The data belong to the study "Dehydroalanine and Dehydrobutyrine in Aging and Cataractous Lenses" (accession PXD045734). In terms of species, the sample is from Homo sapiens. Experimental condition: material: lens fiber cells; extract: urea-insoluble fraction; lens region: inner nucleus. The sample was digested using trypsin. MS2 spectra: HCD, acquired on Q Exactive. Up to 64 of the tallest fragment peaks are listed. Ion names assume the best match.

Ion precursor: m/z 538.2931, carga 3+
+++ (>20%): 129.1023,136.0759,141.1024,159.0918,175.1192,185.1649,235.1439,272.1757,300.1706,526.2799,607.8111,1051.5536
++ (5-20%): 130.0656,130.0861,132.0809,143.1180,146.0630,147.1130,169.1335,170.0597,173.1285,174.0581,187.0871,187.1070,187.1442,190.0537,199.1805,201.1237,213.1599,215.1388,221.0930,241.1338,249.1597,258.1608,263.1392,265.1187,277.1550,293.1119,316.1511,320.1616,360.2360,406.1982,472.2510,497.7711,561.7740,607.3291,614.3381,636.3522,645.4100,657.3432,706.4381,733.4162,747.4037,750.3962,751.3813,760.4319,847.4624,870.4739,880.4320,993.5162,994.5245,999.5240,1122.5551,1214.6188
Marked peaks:
y1 +K: 147.1130
y6: 645.4100
y7 +D: 760.4319
y8 +S: 847.4624
y9 +F: 994.5245
y9++: 497.7711
y10 +G: 1051.5536
y10++: 526.2799
y11 +Y: 1214.6188
y11++: 607.8111
y12++ +V: 657.3432
b2 +LW: 300.1706
y1-H2O: 129.1023
y1-NH3: 130.0861
y4-NH3++: 187.1070
a2: 272.1757
int(YG): 221.0930
int(VY-CO): 235.1439
int(VY): 263.1392
int(VYG): 320.1616
imm(Y): 136.0759
imm(W): 159.0918
Candidates, best first: {"LWVYGFSDRVGSVK": 0.99}
Modifications: none; Theoretical neutral mass: 1611.8409 Da; Mass error: +10.2 ppm; Share of listed intensity explained: 50%; Backbone bonds with an ion: 8 of 13; Species: Homo sapiens; Neutral mass: 1611.857 Da; Termini: one end was not made by the enzyme